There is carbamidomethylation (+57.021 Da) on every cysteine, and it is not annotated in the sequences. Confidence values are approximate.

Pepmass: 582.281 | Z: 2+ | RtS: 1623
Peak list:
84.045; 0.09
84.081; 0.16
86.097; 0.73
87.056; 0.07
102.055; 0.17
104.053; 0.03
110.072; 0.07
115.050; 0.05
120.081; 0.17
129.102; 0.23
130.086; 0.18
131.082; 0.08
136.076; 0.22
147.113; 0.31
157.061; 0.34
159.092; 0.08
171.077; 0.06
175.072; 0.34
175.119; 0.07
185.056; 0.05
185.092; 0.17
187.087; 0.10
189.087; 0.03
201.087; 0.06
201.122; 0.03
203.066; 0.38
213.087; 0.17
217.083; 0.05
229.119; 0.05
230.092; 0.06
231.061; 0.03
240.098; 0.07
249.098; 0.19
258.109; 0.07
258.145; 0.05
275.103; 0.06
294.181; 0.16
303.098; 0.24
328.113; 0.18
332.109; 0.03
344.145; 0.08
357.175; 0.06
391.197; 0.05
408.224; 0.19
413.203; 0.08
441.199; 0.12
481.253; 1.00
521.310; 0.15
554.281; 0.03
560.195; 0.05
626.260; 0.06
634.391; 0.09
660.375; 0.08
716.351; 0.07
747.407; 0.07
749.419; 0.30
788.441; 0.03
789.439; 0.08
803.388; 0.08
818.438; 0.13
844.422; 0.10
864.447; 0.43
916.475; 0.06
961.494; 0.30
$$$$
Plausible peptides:
* SDPDDLLNFK, probability 0.99
Formula: C51H78N12O19
Monoisotopic mass: 1162.5506 Da
Intensity explained: 66%
Taxon: Homo sapiens
Observed mass: 1162.547 Da
Residues the ladder does not order: S1-D2
Ion assignments:
147.11: y1
294.18: y2
408.22: y3
521.31: y4
634.39: y5
749.42: y6
864.45: y7
961.49: y8
481.25: y8^2
203.07: b2
129.10: y1-H2O
130.09: y1-NH3
391.20: y3-NH3
185.06: b2-H2O
175.07: a2
185.09: int(DP-CO)
201.12: int(DL-CO)
213.09: int(DP)
229.12: int(DL)
231.06: int(DD)
328.11: int(DPD)
344.15: int(DDL)
441.20: int(PDDL)
554.28: int(PDDLL)
84.08: imm(K-NH3)
86.10: imm(L/I)
87.06: imm(N)
120.08: imm(F)

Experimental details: The sample under study is from Homo sapiens. Recorded for this sample: run type: fraction series; strain: Hep3B; material: cells; health: hepatocellular carcinoma; method: Q Exactive, data-dependent LC-MS/MS; fraction: fraction 23. The data were collected using HCD fragmentation.